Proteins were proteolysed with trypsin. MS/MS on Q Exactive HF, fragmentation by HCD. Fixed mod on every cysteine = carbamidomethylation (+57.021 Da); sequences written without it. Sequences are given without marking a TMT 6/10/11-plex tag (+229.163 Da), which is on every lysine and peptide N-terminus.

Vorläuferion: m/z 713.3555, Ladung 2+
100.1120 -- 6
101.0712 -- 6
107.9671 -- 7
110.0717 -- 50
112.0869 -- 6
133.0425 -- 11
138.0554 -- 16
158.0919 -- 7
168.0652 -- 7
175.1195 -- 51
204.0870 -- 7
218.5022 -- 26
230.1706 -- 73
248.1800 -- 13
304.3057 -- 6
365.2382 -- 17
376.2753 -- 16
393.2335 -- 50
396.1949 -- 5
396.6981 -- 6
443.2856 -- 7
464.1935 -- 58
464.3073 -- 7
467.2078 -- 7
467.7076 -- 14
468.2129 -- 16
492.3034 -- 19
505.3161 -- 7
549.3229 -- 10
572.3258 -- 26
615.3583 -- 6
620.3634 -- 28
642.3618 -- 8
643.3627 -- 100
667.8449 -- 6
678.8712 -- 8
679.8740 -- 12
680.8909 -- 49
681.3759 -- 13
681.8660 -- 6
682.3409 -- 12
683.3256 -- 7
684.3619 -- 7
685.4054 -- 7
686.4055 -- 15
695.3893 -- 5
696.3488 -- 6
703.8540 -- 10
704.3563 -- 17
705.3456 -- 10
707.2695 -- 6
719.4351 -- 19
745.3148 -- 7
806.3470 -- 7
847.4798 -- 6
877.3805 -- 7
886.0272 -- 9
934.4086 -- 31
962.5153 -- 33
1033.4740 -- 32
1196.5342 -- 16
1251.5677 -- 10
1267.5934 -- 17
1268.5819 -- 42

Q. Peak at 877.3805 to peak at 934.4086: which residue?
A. Delta = 57.0281; match: glycine (G) (residue mass 57.0215).

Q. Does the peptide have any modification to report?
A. No, there is none to report.

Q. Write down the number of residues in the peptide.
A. 10 amino acid residues.

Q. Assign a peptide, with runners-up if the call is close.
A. YVGAVQDCER
Probability: 99%
Runners-up: none close

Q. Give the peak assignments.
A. immonium Q 101.0712; immonium R-NH3 112.0869; immonium C(cam) 133.0425; y1-NH3 158.0919; y1 175.1195; tag ion 230.1706; a1 365.2382; b1 393.2335; y3 464.1935; a2 464.3073; y8^2 467.7076; b2 492.3034; b3 549.3229; b4 620.3634; precursor-H2O^2 704.3563; y5 707.2695; b5 719.4351; y6 806.3470; b6 847.4798; y7 877.3805; y8 934.4086; b7 962.5153; y9 1033.4740

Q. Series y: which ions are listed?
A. y1, y3, y5, y6, y7, y8 and y9.